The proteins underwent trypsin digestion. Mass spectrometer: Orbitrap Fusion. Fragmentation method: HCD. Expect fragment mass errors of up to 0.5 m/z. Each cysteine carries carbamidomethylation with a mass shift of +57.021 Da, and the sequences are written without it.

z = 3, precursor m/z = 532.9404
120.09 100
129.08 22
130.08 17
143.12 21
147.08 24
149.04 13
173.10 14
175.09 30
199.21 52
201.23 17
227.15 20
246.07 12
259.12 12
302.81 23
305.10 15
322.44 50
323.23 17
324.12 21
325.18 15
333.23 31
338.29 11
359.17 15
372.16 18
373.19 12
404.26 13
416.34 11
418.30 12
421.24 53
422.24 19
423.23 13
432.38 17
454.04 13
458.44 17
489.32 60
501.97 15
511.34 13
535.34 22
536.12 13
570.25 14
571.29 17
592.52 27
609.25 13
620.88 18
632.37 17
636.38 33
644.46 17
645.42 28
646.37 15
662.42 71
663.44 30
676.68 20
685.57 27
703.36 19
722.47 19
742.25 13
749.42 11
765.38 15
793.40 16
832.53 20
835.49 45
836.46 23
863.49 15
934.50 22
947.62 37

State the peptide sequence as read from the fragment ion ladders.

With a charge of 3+, the precursor at m/z 532.9404 amounts to 1595.799 Da as a neutral molecule.

The y ions, taken from the C-terminus, build up from water plus a proton (19.018):
y1 147.08: +128.06 = K/Q
y2 246.07: +98.99 = V
y3 333.23: +87.16 = S
y4 432.38: +99.15 = V
y5 489.32: +56.94 = G
y6 636.38: +147.06 = F
y7 765.38: +129.00 = E
Between the last y ion and the whole peptide (MH+): 831.43 = a gap that this step does not resolve

The b series is read from the N-terminus and starts from a proton (1.007):
b? 372.16: +371.15 = a gap that this step does not resolve
b? 632.37: +260.21 = possibly E + M, or F + L/I, or L/I + M(+15.99), or P + Y (order not shown)
b? 703.36: +70.99 = A
b? 832.53: +129.17 = E

Putting the steps together: <371.15><260.21>AEEFGVSV(K/Q). This is not a full sequence.

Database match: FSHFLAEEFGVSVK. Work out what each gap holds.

- FSH: calculated 371.159, observed 371.15
- FL: calculated 260.152, observed 260.21
The whole peptide comes to 1595.798 Da, against 1595.799 measured.

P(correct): 0.99
Fragment matches: 120.09 = immonium F, 129.08 = y1-H2O, 147.08 = y1, 246.07 = y2, 333.23 = y3, 372.16 = b3, 432.38 = y4, 489.32 = y5, 632.37 = b5, 636.38 = y6, 676.68 = b12++, 703.36 = b6, 765.38 = y7, 832.53 = b7